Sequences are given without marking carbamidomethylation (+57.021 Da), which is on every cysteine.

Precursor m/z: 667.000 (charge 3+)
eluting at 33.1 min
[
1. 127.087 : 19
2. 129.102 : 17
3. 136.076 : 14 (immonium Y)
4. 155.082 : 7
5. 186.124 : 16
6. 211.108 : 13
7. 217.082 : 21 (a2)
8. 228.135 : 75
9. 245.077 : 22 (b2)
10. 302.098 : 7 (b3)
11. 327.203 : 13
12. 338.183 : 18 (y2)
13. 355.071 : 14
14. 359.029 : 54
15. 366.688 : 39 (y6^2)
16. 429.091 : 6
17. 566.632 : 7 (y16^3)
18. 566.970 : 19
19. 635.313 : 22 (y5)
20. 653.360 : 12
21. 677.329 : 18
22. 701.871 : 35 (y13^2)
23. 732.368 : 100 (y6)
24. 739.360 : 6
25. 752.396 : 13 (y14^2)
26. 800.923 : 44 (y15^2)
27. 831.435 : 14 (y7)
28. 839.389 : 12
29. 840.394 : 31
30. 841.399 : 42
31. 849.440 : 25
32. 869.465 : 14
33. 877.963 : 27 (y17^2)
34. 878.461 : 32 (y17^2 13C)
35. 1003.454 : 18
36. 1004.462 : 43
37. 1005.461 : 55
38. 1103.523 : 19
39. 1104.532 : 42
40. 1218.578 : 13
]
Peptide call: DEGPPTPSSATKVPPAEYR
ID confidence: 0.99
Intensity explained: 41%; Protein: Oxysterol-binding protein-related protein 5 (OSBPL5, Q9H0X9); Position in protein: 59-77; Observed mass: 1997.978 Da; Order taken from the database: D1-E2, P7-K12, P15-E17, Y18-R19

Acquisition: The analysed material came from Homo sapiens. The enzyme used for digestion was trypsin. MS/MS fragmentation: HCD.